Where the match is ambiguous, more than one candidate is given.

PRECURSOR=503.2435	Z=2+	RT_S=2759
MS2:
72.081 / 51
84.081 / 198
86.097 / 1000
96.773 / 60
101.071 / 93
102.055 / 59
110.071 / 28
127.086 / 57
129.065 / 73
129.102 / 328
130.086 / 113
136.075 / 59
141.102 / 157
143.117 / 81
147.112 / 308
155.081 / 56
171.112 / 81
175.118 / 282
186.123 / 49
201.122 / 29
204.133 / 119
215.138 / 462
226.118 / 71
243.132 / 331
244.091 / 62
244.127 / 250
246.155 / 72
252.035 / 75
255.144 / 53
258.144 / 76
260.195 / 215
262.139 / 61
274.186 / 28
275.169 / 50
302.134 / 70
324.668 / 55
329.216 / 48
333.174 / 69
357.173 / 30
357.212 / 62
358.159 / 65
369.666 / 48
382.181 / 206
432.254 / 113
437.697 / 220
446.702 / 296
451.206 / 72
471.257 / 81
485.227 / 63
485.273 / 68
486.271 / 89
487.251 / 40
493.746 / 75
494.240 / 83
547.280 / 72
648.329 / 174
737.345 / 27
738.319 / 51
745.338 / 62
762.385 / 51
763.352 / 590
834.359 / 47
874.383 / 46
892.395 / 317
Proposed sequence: IEDTDKER
P(correct): 0.99
Modified residues: none; Formula: C40H68N12O18; Calculated mass: 1004.4775 Da; Mass error: -5.0 ppm; Cleavages seen: 6 of 7; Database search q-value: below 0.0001; Precursor neutral mass: 1004.472 Da; Stretches of unproven order: K6-E7
Peaks accounted for: y1 175.118, y3 432.254, y4 547.280, y5 648.329, y5(2+) 324.668, y6 763.352, y6(2+) 382.181, y7 892.395, y7(2+) 446.702, b2 243.132, b3 358.159, y6-H2O 745.338, y7-H2O 874.383, y7-H2O(2+) 437.697, a2 215.138, p-H2O(2+) 494.240, internal DK 244.127, internal KE 258.144, Imm-K-NH3 84.081, Imm-L/I 86.097, Imm-E 102.055

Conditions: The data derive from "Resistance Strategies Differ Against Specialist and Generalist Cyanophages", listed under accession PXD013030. Sample details: organism: Synechococcus; treatment: cyanophage infection. The protease here was trypsin. Tandem mass spectra were obtained on Q Exactive by means of HCD fragmentation.